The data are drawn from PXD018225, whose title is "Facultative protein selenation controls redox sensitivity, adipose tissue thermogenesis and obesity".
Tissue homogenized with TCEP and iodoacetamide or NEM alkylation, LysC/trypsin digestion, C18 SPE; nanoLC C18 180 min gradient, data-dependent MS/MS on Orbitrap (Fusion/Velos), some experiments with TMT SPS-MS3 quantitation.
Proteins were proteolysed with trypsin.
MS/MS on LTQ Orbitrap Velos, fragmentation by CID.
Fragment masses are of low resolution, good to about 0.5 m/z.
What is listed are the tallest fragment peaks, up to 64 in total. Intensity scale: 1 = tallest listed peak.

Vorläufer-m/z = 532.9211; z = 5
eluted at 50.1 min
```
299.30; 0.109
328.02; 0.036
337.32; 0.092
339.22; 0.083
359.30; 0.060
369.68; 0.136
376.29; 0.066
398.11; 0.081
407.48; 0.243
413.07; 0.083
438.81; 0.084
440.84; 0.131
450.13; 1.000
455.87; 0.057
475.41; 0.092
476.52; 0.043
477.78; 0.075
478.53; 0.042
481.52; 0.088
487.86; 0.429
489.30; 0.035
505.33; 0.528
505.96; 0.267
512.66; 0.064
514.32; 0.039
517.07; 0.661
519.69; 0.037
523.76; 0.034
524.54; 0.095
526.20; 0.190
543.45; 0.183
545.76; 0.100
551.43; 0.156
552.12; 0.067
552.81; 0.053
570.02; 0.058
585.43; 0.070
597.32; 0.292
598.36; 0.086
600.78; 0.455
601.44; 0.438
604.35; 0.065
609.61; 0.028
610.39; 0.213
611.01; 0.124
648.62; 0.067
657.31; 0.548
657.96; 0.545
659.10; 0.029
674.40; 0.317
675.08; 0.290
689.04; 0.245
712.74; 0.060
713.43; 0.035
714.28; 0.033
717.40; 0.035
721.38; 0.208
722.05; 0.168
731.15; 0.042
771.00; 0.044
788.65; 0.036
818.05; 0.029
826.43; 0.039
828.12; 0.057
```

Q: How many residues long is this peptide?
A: The peptide has 16 residues.

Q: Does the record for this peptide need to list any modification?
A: Yes. Modification(s): a TMT 6/10/11-plex tag on the N-terminus, a TMT 6/10/11-plex tag on K2 and a TMT 6/10/11-plex tag on K11.

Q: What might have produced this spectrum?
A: [TMT6plex]-HK[TMT6plex]WVPLQIDMK[TMT6plex]PEVPR
Confidence: almost certain
Other possibilities: n/a

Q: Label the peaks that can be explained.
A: 299.30 y5²⁺, 339.22 a1, 438.81 y9³⁺, 481.52 y10³⁺, 487.86 b8³⁺, 505.33 b4²⁺, 526.20 b9³⁺, 543.45 y7²⁺, 551.43 y12³⁺, 597.32 y5, 598.36 y5+i, 600.78 y8²⁺, 610.39 b6²⁺, 657.31 y9²⁺, 674.40 b7²⁺, 689.04 b11³⁺, 721.38 y10²⁺ or b12³⁺, 731.15 b8²⁺, 788.65 b9²⁺, 826.43 y12²⁺